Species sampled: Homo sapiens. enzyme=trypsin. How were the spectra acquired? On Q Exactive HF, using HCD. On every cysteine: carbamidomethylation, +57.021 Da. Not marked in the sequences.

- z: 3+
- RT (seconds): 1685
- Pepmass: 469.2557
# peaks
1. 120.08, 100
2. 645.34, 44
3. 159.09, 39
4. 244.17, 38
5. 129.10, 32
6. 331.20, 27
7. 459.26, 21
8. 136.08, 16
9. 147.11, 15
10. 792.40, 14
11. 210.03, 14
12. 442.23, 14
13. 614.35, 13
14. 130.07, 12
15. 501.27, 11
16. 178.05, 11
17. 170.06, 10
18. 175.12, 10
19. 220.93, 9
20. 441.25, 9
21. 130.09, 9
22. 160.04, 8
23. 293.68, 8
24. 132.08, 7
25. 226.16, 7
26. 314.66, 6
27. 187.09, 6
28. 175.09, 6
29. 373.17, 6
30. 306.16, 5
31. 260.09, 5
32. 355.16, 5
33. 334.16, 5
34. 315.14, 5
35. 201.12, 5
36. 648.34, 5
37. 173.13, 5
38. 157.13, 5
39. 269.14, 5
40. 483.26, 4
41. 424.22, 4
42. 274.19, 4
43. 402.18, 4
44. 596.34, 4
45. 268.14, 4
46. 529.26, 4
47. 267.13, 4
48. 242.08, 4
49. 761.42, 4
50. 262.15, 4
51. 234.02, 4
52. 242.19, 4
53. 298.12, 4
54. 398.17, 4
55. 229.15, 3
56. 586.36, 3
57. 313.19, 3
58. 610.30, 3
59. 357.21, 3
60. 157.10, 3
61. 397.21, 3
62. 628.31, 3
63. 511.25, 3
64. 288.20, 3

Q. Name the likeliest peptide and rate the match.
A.
1) LKDGSLFWQSPK (confidence 99%)

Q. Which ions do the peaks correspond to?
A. {"F immonium": 120.08, "y1-H2O": 129.10, "y1-NH3": 130.09, "y1": 147.11, "y3-H2O++": 157.10, "W immonium": 159.09, "SL-CO internal": 173.13, "SL internal": 201.12, "y2-H2O": 226.16, "DGS-H2O internal": 242.08, "b2": 242.19, "y2": 244.17, "DGS internal": 260.09, "FW-CO internal": 306.16, "y3-H2O": 313.19, "y5-NH3++": 314.66, "WQ internal": 315.14, "y3": 331.20, "FW internal": 334.16, "b3": 357.21, "DGSL internal": 373.17, "b4-NH3": 397.21, "WQS internal": 402.18, "y4-H2O": 441.25, "y4-NH3": 442.23, "y4": 459.26, "b5-H2O": 483.26, "b5": 501.27, "a6": 586.36, "b6-H2O": 596.34, "b6": 614.35, "y5-NH3": 628.31, "y5": 645.34, "b7": 761.42, "y6": 792.40}

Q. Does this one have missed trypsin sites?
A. Number missed: 1, directly after K2.

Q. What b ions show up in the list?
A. b2, b3, b5, b6 and b7.

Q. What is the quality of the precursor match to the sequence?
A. By calculation the m/z is 469.2540, which means an error of +3.6 ppm.